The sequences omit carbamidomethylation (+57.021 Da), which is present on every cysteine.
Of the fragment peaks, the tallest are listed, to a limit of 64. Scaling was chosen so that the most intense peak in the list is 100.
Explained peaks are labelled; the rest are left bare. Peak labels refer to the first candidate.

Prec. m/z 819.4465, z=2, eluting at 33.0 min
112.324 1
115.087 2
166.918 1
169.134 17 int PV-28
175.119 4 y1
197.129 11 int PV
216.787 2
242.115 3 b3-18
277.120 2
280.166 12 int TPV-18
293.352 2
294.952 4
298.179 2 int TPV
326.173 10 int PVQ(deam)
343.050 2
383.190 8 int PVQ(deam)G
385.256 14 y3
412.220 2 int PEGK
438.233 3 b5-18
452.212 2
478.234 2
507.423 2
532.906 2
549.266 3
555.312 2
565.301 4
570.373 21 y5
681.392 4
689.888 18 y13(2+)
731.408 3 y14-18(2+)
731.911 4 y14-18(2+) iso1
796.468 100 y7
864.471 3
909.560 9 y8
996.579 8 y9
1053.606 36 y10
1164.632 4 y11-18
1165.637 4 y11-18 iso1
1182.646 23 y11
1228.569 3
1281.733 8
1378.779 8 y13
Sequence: ASTPVQ(deam)GSIPEGKPLR - near certain
Mods: deamidation on Q6 | Precursor mass error: +0.0 ppm | Bond coverage: 9 of 15 | Protein match: Arf-GAP domain and FG repeat-containing protein 2 (AGFG2, O95081) | Position in protein: 161-176 | Taxon: Homo sapiens | Neutral mass: 1636.878 Da | Order not fixed by the main ion series: A1-T3, P4-V5, P10-E11, G12-K13, P14-L15

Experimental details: Sampled organism(s): Homo sapiens. The fragmentation method was HCD.